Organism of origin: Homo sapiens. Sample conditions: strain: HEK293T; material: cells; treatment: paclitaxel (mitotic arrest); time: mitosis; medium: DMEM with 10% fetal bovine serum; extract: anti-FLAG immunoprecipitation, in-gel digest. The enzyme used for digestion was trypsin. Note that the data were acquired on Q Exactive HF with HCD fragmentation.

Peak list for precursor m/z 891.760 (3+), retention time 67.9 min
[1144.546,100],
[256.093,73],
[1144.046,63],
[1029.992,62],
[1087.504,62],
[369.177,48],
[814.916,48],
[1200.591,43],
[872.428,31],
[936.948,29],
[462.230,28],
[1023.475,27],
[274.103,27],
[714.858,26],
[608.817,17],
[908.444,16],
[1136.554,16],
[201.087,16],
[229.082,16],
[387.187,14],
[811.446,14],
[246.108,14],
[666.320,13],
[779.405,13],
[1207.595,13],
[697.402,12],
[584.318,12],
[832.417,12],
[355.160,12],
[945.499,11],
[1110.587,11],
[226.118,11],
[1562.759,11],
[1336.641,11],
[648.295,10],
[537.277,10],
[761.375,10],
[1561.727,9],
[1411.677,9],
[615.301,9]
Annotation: [(462.230, "y4"), (648.295, "y6 +AD"), (761.375, "y7 +L"), (832.417, "y8 +A"), (945.499, "y9 +L"), (608.817, "y11(2+) +RD"), (714.858, "y13(2+) +PD"), (814.916, "y15(2+) +SL"), (872.428, "y16(2+) +D"), (936.948, "y17(2+) +E"), (1029.992, "y18(2+) +W"), (1087.504, "y19(2+) +D"), (1144.046, "y20(2+) +L"), (1200.591, "y21(2+) +I"), (274.103, "b2 +[Carbamidomethyl]-DT"), (387.187, "b3 +I"), (615.301, "b5 +LD"), (1411.677, "y13-17"), (256.093, "b2-18"), (369.177, "b3-18"), (246.108, "a2"), (201.087, "EA internal"), (1144.546, "y20(2+) isotope")]
Suggested sequence: [Carbamidomethyl]-DTILDWEDSLPDRDLALADEASR
Certainty: possible, 55%
Other contenders: D[Carbamidomethyl]TILDWEDSLPDRDLALADEASR, unlikely, 15%
The peaks do not settle the modification site.
Measured neutral mass: 2672.258 Da